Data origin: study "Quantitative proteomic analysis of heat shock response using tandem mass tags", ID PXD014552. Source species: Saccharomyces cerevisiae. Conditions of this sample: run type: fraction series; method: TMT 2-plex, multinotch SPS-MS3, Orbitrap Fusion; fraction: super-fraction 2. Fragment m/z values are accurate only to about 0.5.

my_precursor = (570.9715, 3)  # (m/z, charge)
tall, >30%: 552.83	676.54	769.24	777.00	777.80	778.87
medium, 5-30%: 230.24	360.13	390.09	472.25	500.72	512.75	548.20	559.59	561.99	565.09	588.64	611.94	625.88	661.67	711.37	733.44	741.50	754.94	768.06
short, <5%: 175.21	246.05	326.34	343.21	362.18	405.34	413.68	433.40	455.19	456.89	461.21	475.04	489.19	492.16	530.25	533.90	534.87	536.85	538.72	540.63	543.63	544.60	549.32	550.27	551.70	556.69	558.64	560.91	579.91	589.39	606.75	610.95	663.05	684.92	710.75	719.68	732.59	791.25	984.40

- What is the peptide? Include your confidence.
  [TMT6plex]-C[Carbamidomethyl]ASYGPK[TMT6plex]ENAR
Estimated probability: 0.99

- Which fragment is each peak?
  y(2) at 246.05, y(3) at 360.13, a(1) at 362.18, b(1) at 390.09, b(2) at 461.21, y(4) at 489.19, y(7) 2+ at 500.72, b(3)-H2O at 530.25, b(3) at 548.20, b(3) isotope at 549.32, precursor-H2O 3+ at 565.09, b(7) 2+ at 611.94, y(9) 2+ at 625.88, y(10) 2+ at 661.67, b(8) 2+ at 676.54, b(4) at 711.37, b(9) 2+ at 733.44, b(10) 2+ at 769.24

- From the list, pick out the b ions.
  b1, b2, b3, b4, b7, b8, b9 and b10.

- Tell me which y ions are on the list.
  y2, y3, y4, y7, y9 and y10.

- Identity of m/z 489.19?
  The signal at m/z 489.19 is annotated y(4): the last 4 residues (ENAR), charge 1+.